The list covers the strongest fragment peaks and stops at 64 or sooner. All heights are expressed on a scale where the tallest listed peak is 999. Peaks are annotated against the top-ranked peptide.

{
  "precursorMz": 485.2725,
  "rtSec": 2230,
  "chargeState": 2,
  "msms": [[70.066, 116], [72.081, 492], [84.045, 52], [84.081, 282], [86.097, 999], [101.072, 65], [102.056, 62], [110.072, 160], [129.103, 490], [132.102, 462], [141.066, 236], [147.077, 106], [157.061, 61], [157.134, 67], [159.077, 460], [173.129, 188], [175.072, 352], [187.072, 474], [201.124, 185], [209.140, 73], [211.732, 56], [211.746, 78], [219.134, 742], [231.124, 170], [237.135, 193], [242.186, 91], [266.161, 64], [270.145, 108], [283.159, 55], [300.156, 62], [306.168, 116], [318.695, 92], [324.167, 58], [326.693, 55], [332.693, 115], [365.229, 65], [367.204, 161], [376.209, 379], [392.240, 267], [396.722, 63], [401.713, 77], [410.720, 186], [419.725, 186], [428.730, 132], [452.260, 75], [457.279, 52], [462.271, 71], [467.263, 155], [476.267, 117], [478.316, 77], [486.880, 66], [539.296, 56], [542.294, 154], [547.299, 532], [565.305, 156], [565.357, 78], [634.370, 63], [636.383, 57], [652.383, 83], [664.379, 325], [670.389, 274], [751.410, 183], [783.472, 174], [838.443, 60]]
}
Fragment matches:
72.081	imm. V
84.045	imm. E-H2O
84.081	imm. K-NH3
86.097	imm. L/I
102.056	imm. E
110.072	imm. H
132.102	y1+
147.077	int(SS-CO)
157.061	int(SS-H2O)
159.077	a2+
175.072	int(SS)
187.072	b2+
201.124	y2-H2O+
209.140	int(HV-CO)
219.134	y2+
237.135	int(HV)
242.186	int(IK)
266.161	int(KH)
283.159	b5++
300.156	b3+
306.168	y3+
324.167	int(HVS)
326.693	y6-H2O++
332.693	b6++
365.229	int(KHV)
367.204	b7-H2O++
376.209	b7++
392.240	y7++
410.720	b8-H2O++
419.725	b8++
452.260	int(KHVS)
476.267	precursor-H2O++
478.316	int(IKHV)
542.294	y5+
547.299	b5-H2O+
565.305	b5+
636.383	a6+
652.383	y6-H2O+
664.379	b6+
670.389	y6+
751.410	b7+
783.472	y7+
838.443	b8+
Best match: GEIKHVSSL [secure, 99%]
PTMs: none
Formula: C42H72N12O14
Calculated mass: 968.5291 Da
Error: +1.4 ppm
Intensity explained: 79%
Bond coverage: 7 of 8
Protein: Cytospin-B (SPECC1, Q5M775)
Residues: 610-618
Measured neutral mass: 968.530 Da
Residues the ladder does not order: G1-E2

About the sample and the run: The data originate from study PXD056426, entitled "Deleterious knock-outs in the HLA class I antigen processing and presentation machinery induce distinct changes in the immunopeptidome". Species of origin: Homo sapiens. The peptides were analyzed without enzymatic digestion. Fragmentation: HCD; instrument: Q Exactive HF.